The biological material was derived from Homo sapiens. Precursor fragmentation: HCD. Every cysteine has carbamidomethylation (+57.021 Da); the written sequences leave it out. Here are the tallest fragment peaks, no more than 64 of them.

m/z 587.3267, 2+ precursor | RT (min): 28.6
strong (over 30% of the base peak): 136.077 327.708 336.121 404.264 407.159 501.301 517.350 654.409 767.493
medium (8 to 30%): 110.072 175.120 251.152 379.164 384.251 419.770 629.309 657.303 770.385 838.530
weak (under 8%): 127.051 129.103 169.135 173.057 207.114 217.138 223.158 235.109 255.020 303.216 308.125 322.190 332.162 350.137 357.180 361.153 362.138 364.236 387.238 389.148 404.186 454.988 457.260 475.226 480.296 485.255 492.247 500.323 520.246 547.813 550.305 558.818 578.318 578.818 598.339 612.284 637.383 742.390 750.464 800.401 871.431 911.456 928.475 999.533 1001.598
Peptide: GDYALHITKR
Reliability: 0.99
Other possibilities: nothing close
Modified residues: none; Calculated mass: 1172.6302 Da; Precursor error: +7.4 ppm; Precursor neutral mass: 1172.639 Da
Ions assigned: [(110.072, "imm. H"), (136.077, "imm. Y"), (173.057, "b2"), (175.120, "y1"), (207.114, "int(YA-CO)"), (223.158, "int(LH-CO)"), (235.109, "int(YA)"), (251.152, "int(LH)"), (303.216, "y2"), (308.125, "a3"), (322.190, "int(ALH)"), (327.708, "y5++"), (336.121, "b3"), (350.137, "int(DYA)"), (364.236, "int(LHI)"), (379.164, "a4"), (384.251, "y6++"), (387.238, "y3-NH3"), (389.148, "b4-H2O"), (404.264, "y3"), (407.159, "b4"), (419.770, "y7++"), (480.296, "int(HITK)"), (485.255, "int(YALH)"), (492.247, "a5"), (500.323, "y4-NH3"), (501.301, "y8++"), (517.350, "y4"), (520.246, "b5"), (550.305, "y9-NH3++"), (558.818, "y9++"), (578.318, "precursor-H2O++"), (578.818, "precursor-NH3++"), (629.309, "a6"), (637.383, "y5-NH3"), (654.409, "y5"), (657.303, "b6"), (742.390, "a7"), (750.464, "y6-NH3"), (767.493, "y6"), (770.385, "b7"), (838.530, "y7"), (871.431, "b8"), (999.533, "b9"), (1001.598, "y8")]